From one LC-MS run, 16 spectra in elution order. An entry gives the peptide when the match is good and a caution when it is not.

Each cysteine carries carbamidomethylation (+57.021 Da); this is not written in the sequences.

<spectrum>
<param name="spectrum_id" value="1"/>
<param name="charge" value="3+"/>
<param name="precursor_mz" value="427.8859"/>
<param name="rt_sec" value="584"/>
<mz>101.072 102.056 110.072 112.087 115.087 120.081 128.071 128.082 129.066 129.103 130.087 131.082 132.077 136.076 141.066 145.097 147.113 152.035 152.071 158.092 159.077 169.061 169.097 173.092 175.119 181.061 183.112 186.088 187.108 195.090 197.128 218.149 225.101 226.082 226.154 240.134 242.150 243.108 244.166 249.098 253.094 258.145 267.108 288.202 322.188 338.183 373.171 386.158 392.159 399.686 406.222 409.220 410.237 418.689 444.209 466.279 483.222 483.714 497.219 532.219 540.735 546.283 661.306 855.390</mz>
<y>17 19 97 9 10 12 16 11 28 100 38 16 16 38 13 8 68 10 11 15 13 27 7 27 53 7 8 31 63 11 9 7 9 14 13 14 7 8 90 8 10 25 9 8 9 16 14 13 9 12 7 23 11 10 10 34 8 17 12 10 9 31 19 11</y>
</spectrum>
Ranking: no reliable match

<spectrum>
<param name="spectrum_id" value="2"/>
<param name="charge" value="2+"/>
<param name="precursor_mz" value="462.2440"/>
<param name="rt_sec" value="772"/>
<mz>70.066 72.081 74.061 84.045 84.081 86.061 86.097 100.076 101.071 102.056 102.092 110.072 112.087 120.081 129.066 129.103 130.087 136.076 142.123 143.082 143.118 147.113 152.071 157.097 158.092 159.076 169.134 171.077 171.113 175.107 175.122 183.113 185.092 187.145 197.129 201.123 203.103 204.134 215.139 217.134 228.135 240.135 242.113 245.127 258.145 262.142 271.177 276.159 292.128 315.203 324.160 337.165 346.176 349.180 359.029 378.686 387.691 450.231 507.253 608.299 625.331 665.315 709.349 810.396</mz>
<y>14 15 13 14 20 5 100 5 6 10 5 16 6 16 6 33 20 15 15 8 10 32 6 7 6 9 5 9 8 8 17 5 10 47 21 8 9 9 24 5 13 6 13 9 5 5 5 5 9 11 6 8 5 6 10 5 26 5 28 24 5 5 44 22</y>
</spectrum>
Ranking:
- ITTTGTSSR, almost certain
Fragment annotation:
* 86.097 = Imm-L/I
* 187.145 = a2
* 709.349 = y7
* 507.253 = y5
* 215.139 = b2
* 608.299 = y6
* 810.396 = y8
* 197.129 = b2-18
* 74.061 = Imm-T
* 185.092 = internal TT-18
* 245.127 = y2-17
* 159.076 = internal TG
* 203.103 = internal TT
* 175.107 = internal TT-28
* 112.087 = Imm-R-17
* 158.092 = y1-17
* 349.180 = y3
* 346.176 = y7-18^2
* 450.231 = y4

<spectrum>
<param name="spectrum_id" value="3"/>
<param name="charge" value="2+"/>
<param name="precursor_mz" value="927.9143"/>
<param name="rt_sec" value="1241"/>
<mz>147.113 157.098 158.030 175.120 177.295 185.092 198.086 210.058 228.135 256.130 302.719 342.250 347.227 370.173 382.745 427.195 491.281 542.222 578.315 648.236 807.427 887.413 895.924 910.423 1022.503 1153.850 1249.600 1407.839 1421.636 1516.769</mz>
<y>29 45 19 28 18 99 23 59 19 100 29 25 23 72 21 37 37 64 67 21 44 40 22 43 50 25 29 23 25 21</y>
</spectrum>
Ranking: unidentified

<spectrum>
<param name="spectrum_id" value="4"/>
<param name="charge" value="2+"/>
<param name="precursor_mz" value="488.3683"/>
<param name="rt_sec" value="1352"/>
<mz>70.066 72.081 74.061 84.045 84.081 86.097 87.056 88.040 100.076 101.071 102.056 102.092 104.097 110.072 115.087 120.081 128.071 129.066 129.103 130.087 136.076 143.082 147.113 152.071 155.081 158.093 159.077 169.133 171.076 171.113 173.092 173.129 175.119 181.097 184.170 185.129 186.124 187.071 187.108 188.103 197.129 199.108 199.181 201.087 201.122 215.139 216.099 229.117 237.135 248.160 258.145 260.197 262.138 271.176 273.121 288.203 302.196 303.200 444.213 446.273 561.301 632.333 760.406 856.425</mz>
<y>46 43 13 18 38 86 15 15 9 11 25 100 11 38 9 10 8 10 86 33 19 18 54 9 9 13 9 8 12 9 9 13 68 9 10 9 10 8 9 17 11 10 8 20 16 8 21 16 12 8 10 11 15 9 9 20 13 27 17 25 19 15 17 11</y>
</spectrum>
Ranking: unidentified

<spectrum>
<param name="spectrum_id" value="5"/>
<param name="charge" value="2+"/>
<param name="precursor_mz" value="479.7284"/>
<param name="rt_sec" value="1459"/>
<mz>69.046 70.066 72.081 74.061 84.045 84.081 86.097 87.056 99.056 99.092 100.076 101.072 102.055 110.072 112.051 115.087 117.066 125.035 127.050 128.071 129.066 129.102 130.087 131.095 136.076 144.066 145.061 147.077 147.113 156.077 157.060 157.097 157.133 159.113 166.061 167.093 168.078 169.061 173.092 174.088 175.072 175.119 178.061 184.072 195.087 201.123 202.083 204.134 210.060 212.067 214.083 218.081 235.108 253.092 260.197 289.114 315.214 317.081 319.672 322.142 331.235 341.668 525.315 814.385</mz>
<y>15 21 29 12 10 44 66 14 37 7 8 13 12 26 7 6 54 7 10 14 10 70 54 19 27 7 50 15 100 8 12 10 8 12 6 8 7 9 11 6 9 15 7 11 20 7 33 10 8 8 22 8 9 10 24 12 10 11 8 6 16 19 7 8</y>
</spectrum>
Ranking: unidentified

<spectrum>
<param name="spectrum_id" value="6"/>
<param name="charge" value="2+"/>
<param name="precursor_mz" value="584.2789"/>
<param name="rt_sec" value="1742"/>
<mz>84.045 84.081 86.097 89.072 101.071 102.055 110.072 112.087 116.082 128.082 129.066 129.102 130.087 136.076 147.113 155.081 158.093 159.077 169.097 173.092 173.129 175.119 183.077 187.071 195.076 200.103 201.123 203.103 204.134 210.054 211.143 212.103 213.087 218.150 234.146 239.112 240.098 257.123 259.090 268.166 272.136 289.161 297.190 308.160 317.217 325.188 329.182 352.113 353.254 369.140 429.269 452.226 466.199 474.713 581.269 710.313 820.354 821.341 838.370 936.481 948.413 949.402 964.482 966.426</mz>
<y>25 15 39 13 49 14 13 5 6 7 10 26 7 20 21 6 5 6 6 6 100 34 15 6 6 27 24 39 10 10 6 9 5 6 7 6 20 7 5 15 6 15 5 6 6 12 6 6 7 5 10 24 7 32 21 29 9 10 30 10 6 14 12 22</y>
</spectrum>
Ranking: no reliable match

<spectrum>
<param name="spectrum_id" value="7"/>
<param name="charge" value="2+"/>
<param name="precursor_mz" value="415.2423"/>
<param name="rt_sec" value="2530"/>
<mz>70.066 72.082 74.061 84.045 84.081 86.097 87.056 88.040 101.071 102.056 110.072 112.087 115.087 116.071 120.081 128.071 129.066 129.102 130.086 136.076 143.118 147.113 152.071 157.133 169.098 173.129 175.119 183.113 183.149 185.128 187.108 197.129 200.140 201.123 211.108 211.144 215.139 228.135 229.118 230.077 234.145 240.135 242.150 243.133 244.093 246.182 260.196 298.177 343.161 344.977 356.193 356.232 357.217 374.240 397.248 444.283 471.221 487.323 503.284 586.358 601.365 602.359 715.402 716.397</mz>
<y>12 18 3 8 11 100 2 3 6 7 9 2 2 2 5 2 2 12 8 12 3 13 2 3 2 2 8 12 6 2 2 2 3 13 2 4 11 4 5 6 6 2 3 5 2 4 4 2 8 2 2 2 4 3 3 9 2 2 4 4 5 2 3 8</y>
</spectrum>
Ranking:
- LDNLQVK, highly likely
Fragment annotation:
* 86.097 = Imm-L/I
* 72.082 = Imm-V
* 201.123 = a2
* 147.113 = y1
* 129.102 = y1-18
* 84.081 = Imm-K-17
* 130.086 = y1-17
* 716.397 = y6
* 84.045 = Imm-Q-17
* 343.161 = b3
* 101.071 = Imm-Q
* 230.077 = internal DN
* 229.118 = b2
* 601.365 = y5
* 246.182 = y2
* 228.135 = internal NL
* 357.217 = y3-17
* 242.150 = internal LQ
* 374.240 = y3
* 200.140 = internal NL-28
* 88.040 = Imm-D
* 356.193 = internal NLQ
* 487.323 = y4
* 356.232 = y3-18
* 87.056 = Imm-N
* 211.108 = b2-18
* 471.221 = internal DNLQ

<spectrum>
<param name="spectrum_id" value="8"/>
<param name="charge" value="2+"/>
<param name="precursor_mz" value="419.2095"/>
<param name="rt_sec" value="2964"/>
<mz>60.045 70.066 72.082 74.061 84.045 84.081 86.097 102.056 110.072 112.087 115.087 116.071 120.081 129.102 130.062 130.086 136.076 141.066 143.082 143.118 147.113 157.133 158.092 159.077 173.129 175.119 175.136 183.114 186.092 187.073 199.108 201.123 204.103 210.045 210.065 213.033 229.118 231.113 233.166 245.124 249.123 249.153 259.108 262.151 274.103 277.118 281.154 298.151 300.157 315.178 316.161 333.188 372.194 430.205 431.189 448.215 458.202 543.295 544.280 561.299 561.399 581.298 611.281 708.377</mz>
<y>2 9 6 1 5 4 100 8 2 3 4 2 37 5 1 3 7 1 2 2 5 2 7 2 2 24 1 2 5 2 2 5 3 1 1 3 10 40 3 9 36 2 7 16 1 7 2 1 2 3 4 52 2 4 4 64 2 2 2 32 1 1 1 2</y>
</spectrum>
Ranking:
- EFLDASR, about even
- EFIDASR, about even
Mass alone cannot separate the I and L versions.
Fragment annotation under the best match:
* 86.097 = Imm-L/I
* 448.215 = y4
* 333.188 = y3
* 120.081 = Imm-F
* 249.123 = a2
* 561.299 = y5
* 175.119 = y1
* 262.151 = y2
* 229.118 = internal LD
* 245.124 = y2-17
* 102.056 = a1
* 158.092 = y1-17
* 259.108 = b2-18
* 277.118 = b2
* 201.123 = internal LD-28
* 84.045 = Imm-E-18
* 430.205 = y4-18
* 431.189 = y4-17
* 316.161 = y3-17
* 112.087 = Imm-R-17
* 315.178 = y3-18
* 159.077 = internal AS
* 281.154 = y5^2
* 372.194 = b3-18
* 300.157 = internal LDA
* 187.073 = internal DA
* 60.045 = Imm-S
* 141.066 = internal AS-18
* 274.103 = internal DAS

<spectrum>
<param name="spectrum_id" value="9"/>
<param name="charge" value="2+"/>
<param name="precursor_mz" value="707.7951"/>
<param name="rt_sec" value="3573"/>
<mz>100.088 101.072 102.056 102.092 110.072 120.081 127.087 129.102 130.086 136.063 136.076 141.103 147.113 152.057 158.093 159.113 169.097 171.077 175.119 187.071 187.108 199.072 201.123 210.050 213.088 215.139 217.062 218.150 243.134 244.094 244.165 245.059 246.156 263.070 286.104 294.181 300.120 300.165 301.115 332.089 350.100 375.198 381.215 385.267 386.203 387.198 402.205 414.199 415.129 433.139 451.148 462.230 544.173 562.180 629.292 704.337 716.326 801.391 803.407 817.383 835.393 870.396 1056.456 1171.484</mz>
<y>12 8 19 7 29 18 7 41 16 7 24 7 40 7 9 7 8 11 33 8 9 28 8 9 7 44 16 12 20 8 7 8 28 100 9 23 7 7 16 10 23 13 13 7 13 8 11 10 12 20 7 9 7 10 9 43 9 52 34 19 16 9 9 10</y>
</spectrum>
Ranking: unknown

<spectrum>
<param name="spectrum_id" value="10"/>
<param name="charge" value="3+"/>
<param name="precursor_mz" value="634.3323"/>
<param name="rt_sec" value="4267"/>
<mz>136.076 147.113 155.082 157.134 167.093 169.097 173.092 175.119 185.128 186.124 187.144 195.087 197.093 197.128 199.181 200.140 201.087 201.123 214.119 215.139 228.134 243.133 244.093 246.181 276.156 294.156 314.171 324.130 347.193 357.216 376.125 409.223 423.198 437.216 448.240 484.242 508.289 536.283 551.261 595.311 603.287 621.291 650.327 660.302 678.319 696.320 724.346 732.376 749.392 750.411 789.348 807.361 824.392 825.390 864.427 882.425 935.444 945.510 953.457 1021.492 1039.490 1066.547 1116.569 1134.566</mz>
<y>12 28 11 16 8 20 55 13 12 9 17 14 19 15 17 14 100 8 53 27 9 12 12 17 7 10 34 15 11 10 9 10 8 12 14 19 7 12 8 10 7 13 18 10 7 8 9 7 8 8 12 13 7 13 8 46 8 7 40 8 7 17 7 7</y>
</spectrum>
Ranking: no confident match

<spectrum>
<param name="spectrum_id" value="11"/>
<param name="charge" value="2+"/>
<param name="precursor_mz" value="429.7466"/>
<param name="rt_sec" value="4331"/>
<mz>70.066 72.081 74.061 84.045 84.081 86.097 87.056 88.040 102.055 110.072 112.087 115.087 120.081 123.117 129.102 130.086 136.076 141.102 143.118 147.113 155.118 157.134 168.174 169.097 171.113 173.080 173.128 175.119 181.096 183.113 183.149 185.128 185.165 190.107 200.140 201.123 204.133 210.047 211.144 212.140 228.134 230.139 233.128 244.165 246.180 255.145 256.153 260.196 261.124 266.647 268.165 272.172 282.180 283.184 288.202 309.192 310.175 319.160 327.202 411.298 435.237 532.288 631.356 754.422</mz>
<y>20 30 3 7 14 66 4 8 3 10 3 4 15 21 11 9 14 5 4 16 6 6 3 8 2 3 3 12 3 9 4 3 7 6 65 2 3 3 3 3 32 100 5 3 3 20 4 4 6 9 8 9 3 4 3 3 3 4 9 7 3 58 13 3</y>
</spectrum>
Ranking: unassigned

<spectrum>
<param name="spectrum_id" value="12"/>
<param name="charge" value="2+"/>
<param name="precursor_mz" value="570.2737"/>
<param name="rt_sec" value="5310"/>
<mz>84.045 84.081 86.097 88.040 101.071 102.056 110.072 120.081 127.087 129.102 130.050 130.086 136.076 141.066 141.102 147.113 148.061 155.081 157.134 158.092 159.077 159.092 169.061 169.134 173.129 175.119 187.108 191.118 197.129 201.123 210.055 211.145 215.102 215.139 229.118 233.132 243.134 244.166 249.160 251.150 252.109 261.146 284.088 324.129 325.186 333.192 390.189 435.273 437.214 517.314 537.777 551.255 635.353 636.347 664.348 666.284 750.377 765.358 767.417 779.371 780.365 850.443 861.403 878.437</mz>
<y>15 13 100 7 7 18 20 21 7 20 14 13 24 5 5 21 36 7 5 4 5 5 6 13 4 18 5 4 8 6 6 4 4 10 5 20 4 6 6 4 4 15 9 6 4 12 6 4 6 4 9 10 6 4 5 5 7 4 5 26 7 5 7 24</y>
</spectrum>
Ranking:
- EGDASYALWK, more likely than not
Fragment annotation:
* 86.097 = Imm-L/I
* 136.076 = Imm-Y
* 147.113 = y1
* 129.102 = y1-18
* 102.056 = a1
* 84.045 = Imm-E-18
* 84.081 = Imm-K-17
* 130.086 = y1-17
* 333.192 = y2
* 284.088 = b3-18
* 88.040 = Imm-D
* 750.377 = y6-17
* 169.061 = b2-18
* 159.092 = Imm-W
* 159.077 = a2
* 767.417 = y6
* 517.314 = y4

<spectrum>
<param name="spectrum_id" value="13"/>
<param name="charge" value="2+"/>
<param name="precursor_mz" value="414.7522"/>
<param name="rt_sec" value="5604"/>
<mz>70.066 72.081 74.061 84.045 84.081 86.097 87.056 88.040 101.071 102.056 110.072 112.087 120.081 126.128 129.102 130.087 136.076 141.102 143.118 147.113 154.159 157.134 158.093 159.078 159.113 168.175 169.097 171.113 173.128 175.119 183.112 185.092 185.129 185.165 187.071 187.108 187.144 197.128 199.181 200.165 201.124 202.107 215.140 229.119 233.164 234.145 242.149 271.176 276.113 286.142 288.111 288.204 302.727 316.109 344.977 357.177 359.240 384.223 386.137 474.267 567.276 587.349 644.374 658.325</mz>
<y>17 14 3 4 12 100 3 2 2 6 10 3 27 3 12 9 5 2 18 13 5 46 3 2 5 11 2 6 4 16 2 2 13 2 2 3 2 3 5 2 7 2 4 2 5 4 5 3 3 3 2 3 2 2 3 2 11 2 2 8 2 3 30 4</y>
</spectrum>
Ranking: no peptide assigned

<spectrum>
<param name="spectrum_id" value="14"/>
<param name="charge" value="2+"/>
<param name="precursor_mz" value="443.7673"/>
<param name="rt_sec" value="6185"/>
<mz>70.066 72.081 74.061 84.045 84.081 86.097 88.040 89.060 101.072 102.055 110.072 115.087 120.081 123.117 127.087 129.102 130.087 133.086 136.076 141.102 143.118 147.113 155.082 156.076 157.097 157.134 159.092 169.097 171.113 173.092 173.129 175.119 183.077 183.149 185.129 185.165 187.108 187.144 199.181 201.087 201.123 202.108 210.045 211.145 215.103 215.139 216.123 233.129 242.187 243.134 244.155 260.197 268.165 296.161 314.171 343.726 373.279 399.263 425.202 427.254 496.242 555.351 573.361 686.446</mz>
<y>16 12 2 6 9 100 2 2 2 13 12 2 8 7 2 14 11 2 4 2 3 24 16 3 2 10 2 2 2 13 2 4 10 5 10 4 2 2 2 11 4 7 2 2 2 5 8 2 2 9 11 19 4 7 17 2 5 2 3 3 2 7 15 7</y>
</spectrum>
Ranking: no peptide assigned

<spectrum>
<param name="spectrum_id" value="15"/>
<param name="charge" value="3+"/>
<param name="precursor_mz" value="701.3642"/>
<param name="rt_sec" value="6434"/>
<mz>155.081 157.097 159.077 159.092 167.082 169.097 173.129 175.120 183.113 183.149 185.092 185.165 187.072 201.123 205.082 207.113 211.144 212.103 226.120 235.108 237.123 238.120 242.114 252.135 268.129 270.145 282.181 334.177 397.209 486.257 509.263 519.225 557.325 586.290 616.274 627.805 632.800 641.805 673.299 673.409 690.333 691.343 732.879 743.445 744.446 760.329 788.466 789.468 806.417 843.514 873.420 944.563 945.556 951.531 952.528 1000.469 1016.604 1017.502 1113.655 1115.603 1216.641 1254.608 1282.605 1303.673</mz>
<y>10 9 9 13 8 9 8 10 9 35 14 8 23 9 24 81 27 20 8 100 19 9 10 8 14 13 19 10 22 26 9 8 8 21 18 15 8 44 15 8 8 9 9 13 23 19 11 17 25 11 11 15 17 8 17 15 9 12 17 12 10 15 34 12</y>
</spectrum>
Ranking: no confident match

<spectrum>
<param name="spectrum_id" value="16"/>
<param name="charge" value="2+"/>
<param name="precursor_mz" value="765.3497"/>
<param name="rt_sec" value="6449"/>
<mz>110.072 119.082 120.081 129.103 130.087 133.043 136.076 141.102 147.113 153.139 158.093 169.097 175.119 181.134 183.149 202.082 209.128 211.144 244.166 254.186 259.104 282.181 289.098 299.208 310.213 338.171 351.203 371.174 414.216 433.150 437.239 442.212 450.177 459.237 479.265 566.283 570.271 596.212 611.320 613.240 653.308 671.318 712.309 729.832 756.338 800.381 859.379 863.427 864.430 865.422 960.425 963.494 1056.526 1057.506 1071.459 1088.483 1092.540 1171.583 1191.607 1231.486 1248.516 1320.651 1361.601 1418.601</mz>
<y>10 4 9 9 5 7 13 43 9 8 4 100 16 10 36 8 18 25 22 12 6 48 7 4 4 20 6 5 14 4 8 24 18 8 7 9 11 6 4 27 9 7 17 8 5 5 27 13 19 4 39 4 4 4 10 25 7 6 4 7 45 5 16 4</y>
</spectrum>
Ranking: no reliable match

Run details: Species listed for the study: Caenorhabditis elegans and Homo sapiens. Proteins were subjected to digestion with trypsin. Data were collected with HCD fragmentation on Q Exactive HF.